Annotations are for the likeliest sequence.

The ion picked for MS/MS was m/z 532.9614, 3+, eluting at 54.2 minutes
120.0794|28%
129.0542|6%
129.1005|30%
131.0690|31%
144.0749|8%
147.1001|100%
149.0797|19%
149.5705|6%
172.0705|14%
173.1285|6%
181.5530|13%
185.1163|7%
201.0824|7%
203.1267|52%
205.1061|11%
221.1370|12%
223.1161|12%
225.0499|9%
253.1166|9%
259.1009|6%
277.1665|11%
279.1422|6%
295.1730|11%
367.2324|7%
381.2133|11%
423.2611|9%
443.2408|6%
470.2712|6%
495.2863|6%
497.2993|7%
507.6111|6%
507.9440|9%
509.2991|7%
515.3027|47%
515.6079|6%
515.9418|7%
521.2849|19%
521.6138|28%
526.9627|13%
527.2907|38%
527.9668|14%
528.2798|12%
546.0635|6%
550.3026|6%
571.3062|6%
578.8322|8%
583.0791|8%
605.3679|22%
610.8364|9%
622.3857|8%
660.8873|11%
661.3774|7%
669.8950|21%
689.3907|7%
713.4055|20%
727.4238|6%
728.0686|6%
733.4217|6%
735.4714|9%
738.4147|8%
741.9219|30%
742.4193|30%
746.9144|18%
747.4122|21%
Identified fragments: 253.1166 is y2 | 381.2133 is y3 | 509.2991 is y4 | 622.3857 is y5 | 735.4714 is y6 | 605.3679 is y10++ | 669.8950 is y11++ | 713.4055 is y12++ | 741.9219 is y13++ | 172.0705 is b2 | 259.1009 is b3 | 660.8873 is y11-H2O++ | 661.3774 is y11-NH3++ | 144.0749 is a2 | 526.9627 is parent-H2O+++ | 527.2907 is parent-NH3+++ | 120.0794 is immonium F | 742.4193 is y13++ isotope
Top candidate: NGSEFAQKLLKKFS (0.99)
Theoretical neutral mass: 1595.8671 Da; Share of listed intensity explained: 31%; Cleavages seen: 9 of 13; Protein: Extracellular glycoprotein lacritin (LACRT, Q9GZZ8); Location: 119-132; Species: Homo sapiens; Precursor neutral mass: 1595.862 Da

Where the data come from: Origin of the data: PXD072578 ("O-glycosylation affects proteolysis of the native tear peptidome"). Sample source (organism): Homo sapiens. Endogenous (native) tear fluid peptides were profiled to characterise circulating O-glycopeptides and how O-glycan proximity affects proteolytic cleavage. Tear fluid from two individual donors and one pooled sample was analysed label-free without enzymatic digestion. Sample details: material: tear fluid; extract: endogenous peptides (10 kDa filtrate). These peptides were analyzed without prior protease digestion. The instrument was Orbitrap Eclipse, and the fragmentation method was HCD.